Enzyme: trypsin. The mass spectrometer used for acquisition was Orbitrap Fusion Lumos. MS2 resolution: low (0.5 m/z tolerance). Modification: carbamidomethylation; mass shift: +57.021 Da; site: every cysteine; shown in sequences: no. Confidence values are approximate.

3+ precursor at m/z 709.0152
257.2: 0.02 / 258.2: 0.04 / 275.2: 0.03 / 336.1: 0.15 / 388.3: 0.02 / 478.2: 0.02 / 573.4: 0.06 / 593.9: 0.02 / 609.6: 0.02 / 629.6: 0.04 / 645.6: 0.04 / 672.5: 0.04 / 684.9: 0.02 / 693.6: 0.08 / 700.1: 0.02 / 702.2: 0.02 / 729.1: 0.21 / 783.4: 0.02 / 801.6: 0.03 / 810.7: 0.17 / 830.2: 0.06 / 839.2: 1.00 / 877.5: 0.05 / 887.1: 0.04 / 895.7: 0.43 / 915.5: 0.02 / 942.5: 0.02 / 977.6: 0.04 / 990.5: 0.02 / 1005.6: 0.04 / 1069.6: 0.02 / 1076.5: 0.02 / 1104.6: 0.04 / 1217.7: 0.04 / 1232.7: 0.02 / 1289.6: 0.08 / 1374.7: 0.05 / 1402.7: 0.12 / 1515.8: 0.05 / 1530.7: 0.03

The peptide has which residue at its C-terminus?
It is lysine (K).

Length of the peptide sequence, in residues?
Residues: 20.

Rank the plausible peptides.
- DGYLGYAQARDDQVGGAIQK: very high, 99%

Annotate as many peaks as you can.
y2-H2O 257.2
y2-NH3 258.2
y2 275.2
b3 336.1
y3 388.3
y6 573.4
y11++ 593.9
y12++ 629.6
y7 672.5
y13++ 693.6
y14++ 729.1
y8-NH3 783.4
y15-H2O++ 801.6
y15++ 810.7
y16++ 839.2
y17++ 895.7
y9 915.5
y19++ 1005.6

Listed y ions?
y2, y3, y6, y7, y9, y11, y12, y13, y14, y15, y16, y17 and y19.

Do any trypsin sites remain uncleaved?
1 in total, after R10.

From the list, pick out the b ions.
b3.

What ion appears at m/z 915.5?
The ion at m/z 915.5 is y9, corresponding to the last 9 residues (DQVGGAIQK), charge 1+.